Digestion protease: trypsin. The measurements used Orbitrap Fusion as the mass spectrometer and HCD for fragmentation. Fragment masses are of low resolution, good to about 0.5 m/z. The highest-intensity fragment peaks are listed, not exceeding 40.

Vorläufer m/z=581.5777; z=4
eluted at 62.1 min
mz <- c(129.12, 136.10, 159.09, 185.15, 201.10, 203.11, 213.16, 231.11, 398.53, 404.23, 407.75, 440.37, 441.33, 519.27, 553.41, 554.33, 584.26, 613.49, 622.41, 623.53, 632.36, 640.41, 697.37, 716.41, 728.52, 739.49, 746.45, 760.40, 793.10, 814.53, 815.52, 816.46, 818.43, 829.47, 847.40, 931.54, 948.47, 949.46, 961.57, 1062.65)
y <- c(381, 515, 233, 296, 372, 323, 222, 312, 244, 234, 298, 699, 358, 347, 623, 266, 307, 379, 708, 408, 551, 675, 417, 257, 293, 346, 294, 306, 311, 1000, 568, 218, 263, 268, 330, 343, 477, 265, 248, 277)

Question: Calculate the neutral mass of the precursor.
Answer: A neutral mass of 2322.282 Da follows from (m/z − 1.00728) × 4.

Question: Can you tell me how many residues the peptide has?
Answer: A total of 20 residues.

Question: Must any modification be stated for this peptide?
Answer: None to report.

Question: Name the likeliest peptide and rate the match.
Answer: RVLALSVETEYTFPLTEKVK - very strong

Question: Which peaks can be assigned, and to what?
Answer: 814.53 = y7; 407.75 = y7 2+; 961.57 = y8; 1062.65 = y9; 613.49 = y10 2+; 728.52 = y12 2+; 793.10 = y13 2+; 185.15 = b3 2+; 440.37 = b4; 553.41 = b5; 640.41 = b6; 739.49 = b7; 746.45 = b13-H2O 2+; 129.12 = a1 or y1-H2O; 622.41 = b6-H2O or b11-H2O 2+; 136.10 = Y immonium; 554.33 = b5 iso1; 815.52 = y7 iso1

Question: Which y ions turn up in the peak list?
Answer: y7, y8, y9, y10, y12 and y13.

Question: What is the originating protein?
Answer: Large ribosomal subunit protein uL10 (Rplp0, P14869), residues 247 to 266.

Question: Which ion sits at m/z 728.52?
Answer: m/z 728.52: y12 2+, the last 12 residues (TEYTFPLTEKVK), charge 2+.